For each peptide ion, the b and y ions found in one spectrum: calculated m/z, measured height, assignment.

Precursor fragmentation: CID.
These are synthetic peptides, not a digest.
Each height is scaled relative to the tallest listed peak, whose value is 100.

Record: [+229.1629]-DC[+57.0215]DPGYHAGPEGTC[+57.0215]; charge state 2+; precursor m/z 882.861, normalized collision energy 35
{345.197, 3} b1+
{505.228, 2} b2+
{537.729, 2} b7++
{563.213, 5} y5+
{573.238, 2} y11++
{601.759, 1} b9++
{620.234, 100} y6+
{691.272, 5} y7+
{714.806, 10} b11++
{743.317, 4} b12++
{774.329, 2} b5+
{793.841, 5} b13++
{828.331, 8} y8+
{937.392, 11} b6+
{991.394, 1} y9+
{1074.451, 15} b7+
{1145.468, 74} y11+
{1202.510, 7} b9+
{1420.526, 1} y13+

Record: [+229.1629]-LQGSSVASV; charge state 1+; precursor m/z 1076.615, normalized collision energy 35
{343.254, 18} b1+
{471.313, 40} b2+
{528.334, 15} b3+
{615.366, 30} b4+
{702.398, 80} b5+
{734.368, 5} y8+
{801.467, 100} b6+
{872.504, 89} b7+
{959.536, 52} b8+

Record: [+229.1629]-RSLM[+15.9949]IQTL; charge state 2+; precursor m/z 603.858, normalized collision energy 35
{233.150, 14} y2+
{361.208, 4} y3+
{367.215, 10} b4++
{386.271, 7} b1+
{423.757, 9} b5++
{473.303, 14} b2+
{474.292, 8} y4+
{487.786, 100} b6++
{538.310, 85} b7++
{586.387, 22} b3+
{733.423, 11} b4+
{734.412, 4} y6+
{846.507, 13} b5+
{974.565, 22} b6+
{1075.613, 1} b7+

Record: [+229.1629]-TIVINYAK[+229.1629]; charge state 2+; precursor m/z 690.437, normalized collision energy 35
{331.218, 38} b1+
{376.276, 38} y1+
{444.302, 64} b2+
{447.313, 40} y2+
{525.331, 3} y7++
{543.370, 86} b3+
{610.376, 39} y3+
{656.454, 56} b4+
{724.419, 87} y4+
{770.497, 33} b5+
{837.503, 100} y5+
{933.561, 30} b6+
{936.572, 78} y6+
{1004.598, 29} b7+
{1049.656, 45} y7+

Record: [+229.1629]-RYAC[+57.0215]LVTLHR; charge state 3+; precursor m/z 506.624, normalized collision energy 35
{156.593, 2} y2++
{175.119, 47} y1+
{193.639, 3} b1++
{213.135, 3} y3++
{263.658, 6} y4++
{275.171, 2} b2++
{310.690, 9} b3++
{312.178, 9} y2+
{313.193, 10} y5++
{369.735, 7} y6++
{386.271, 26} b1+
{390.705, 30} b4++
{425.262, 17} y3+
{447.247, 26} b5++
{449.750, 15} y7++
{496.781, 75} b6++
{526.310, 60} y4+
{547.305, 47} b7++
{549.335, 17} b2+
{566.800, 10} y9++
{603.847, 94} b8++
{620.372, 7} b3+
{625.378, 46} y5+
{672.376, 100} b9++
{738.462, 14} y6+
{780.402, 3} b4+
{893.486, 2} b5+
{898.493, 2} y7+
{969.530, 1} y8+
{992.555, 2} b6+
{1093.603, 6} b7+
{1206.687, 17} b8+

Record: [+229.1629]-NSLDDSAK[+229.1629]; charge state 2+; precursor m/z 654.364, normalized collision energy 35
{344.213, 11} b1+
{376.276, 21} y1+
{431.245, 13} b2+
{447.313, 6} y2+
{534.345, 100} y3+
{544.329, 12} b3+
{649.372, 26} y4+
{659.356, 11} b4+
{764.399, 13} y5+
{774.383, 78} b5+
{861.415, 5} b6+
{877.483, 7} y6+
{932.452, 16} b7+
{964.515, 12} y7+

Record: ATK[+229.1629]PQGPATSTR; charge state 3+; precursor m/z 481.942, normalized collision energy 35
{175.119, 3} y1+
{314.205, 1} b4++
{316.672, 7} y6++
{345.182, 3} y7++
{363.199, 2} y3+
{378.234, 8} b5++
{406.745, 13} b6++
{409.212, 1} y8++
{455.271, 5} b7++
{457.738, 100} y9++
{464.246, 8} y4+
{530.350, 38} b3+
{535.283, 2} y5+
{541.314, 1} b9++
{584.830, 1} b10++
{632.336, 11} y6+
{635.354, 2} b11++
{636.367, 5} y10++
{689.358, 12} y7+
{755.461, 1} b5+
{812.483, 2} b6+
{817.416, 1} y8+
{914.469, 2} y9+

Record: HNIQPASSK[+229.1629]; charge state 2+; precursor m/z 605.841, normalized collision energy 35
{252.109, 22} b2+
{331.174, 1} b6++
{359.718, 2} y5++
{365.193, 12} b3+
{374.690, 1} b7++
{376.276, 7} y1+
{418.206, 1} b8++
{423.748, 2} y6++
{463.308, 7} y2+
{493.252, 46} b4+
{537.311, 6} y8++
{550.340, 7} y3+
{590.305, 9} b5+
{621.377, 4} y4+
{661.342, 2} b6+
{718.430, 100} y5+
{748.374, 2} b7+
{835.406, 2} b8+
{846.488, 22} y6+
{959.572, 28} y7+
{1073.615, 4} y8+

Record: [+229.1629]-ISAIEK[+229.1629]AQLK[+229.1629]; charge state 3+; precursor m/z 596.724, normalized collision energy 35
{188.642, 2} y1++
{343.254, 14} b1+
{344.731, 2} y4++
{376.276, 17} y1+
{430.286, 7} b2+
{489.360, 14} y2+
{501.323, 9} b3+
{523.360, 29} y5++
{550.858, 25} b6++
{586.376, 16} b7++
{587.882, 9} y6++
{614.407, 8} b4+
{617.418, 9} y3+
{644.424, 16} y7++
{650.405, 32} b8++
{679.942, 15} y8++
{688.456, 15} y4+
{706.948, 20} b9++
{723.458, 100} y9++
{743.450, 16} b5+
{1045.713, 2} y5+
{1174.756, 2} y6+
{1287.840, 2} y7+

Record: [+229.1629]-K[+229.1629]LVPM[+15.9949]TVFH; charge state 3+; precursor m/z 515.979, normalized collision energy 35
{156.077, 16} y1+
{294.218, 3} b1++
{303.145, 19} y2+
{350.760, 7} b2++
{374.178, 2} y6++
{400.294, 44} b3++
{402.214, 2} y3+
{448.820, 3} b4++
{480.255, 3} y8++
{503.261, 6} y4+
{522.338, 6} b5++
{572.862, 23} b6++
{587.428, 11} b1+
{622.396, 87} b7++
{650.297, 7} y5+
{695.930, 100} b8++
{700.512, 1} b2+
{747.349, 11} y6+
{799.581, 12} b3+

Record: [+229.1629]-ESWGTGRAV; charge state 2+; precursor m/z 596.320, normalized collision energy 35
{189.123, 2} y2+
{345.224, 3} y3+
{359.213, 26} b1+
{402.246, 8} y4+
{417.217, 1} y8++
{446.245, 20} b2+
{502.262, 100} b7++
{503.294, 7} y5+
{537.780, 34} b8++
{560.315, 28} y6+
{632.324, 20} b3+
{689.346, 23} b4+
{746.394, 25} y7+
{790.393, 26} b5+
{833.426, 58} y8+
{847.415, 15} b6+